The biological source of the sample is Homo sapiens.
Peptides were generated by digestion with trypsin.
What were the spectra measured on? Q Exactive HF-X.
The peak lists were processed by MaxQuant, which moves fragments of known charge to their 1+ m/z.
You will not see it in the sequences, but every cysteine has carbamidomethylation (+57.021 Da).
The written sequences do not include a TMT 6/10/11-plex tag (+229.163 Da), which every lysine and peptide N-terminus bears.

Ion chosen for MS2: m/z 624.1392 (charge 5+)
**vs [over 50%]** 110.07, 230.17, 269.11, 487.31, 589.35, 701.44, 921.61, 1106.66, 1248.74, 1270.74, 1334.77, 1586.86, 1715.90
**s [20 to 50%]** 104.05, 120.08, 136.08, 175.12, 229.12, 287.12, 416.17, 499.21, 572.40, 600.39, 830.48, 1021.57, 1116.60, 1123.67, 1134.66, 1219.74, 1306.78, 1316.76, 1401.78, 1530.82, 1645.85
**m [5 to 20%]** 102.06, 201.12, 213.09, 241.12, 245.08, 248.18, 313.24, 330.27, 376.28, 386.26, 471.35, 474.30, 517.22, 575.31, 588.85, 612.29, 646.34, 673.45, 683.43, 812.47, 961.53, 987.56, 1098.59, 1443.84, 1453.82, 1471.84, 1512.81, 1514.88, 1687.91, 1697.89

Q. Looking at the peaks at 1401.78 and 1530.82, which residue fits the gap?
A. The peaks are 129.04 apart, matching glutamate (E) with residue mass 129.04.

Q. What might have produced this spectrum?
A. MIIYRDLISHDEMFSDIYKIR
Estimated confidence: almost certain

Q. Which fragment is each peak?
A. y1 (175.12), y5 (921.61), y7 (1123.67), y8 (1270.74), y9 (1401.78), y10 (1530.82), y11 (1645.85), b2 (474.30), b6 (1021.57), b7 (1134.66), b9 (1334.77), b10 (1471.84), b11 (1586.86), b12 (1715.90), y10-H2O (1512.81), b9-H2O (1316.76), b10-H2O (1453.82), b12-H2O (1697.89), a7 (1106.66), a9 (1306.78), a10 (1443.84), a12 (1687.91), internal IS (201.12), internal DL (229.12), internal DE (245.08), internal KI (471.35), Imm-E (102.06), Imm-M (104.05), Imm-H (110.07), Imm-F (120.08), Imm-Y (136.08), tag ion (230.17)

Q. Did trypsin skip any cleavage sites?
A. 2 missed: after R5 and K19.